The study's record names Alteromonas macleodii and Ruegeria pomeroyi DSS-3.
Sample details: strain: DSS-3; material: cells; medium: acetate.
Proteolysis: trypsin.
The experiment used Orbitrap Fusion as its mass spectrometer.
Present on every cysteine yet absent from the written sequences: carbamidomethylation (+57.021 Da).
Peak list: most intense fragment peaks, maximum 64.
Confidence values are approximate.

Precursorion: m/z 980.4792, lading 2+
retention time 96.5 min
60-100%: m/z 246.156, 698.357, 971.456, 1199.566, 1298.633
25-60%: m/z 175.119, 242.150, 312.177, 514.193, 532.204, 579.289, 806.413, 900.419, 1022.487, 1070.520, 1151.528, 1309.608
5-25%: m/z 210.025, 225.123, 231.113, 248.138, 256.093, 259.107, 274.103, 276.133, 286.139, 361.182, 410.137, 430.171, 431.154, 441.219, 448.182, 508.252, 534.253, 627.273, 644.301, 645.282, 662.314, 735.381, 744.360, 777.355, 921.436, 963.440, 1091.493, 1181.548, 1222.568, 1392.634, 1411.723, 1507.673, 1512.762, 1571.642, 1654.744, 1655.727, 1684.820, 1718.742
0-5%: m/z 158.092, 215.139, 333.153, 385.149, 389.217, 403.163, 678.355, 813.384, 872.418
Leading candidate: QFGDTLVEVASDGSIEHR - 90%
Mods: none
Elemental formula: C83H130N24O31
Precursor mass error: +5.3 ppm
Matched intensity: 54%
Cleavages seen: 14 of 17
Precursor neutral mass: 1958.944 Da
Residues the ladder does not order: Q1-F2, G13-I15
Ion assignments:
175.12 → y(1)
312.18 → y(2)
441.22 → y(3)
698.36 → y(6)
813.38 → y(7)
900.42 → y(8)
971.46 → y(9)
1070.52 → y(10)
1199.57 → y(11)
1298.63 → y(12)
1411.72 → y(13)
1512.76 → y(14)
1684.82 → y(16)
276.13 → b(2)
333.15 → b(3)
448.18 → b(4)
662.31 → b(6)
158.09 → y(1)-NH3
1181.55 → y(11)-H2O
259.11 → b(2)-NH3
430.17 → b(4)-H2O
431.15 → b(4)-NH3
532.20 → b(5)-NH3
644.30 → b(6)-H2O
645.28 → b(6)-NH3
744.36 → b(7)-NH3
872.42 → b(8)-H2O
248.14 → a(2)
215.14 → internal TL
256.09 → internal GDT-H2O
274.10 → internal GDT
Probably co-isolated: LQFDM[Oxidation]SAETDAGVAFDAR (2+, m/z 980.43): b(2) 242.15, y(2) 246.16, y(3) 361.18, b(3) 389.22, y(4) 508.25, y(5) 579.29, y(6) 678.36, y(7) 735.38, y(8) 806.41, y(9) 921.44, y(10) 1022.49, y(11) 1151.53, y(12) 1222.57, y(13) 1309.61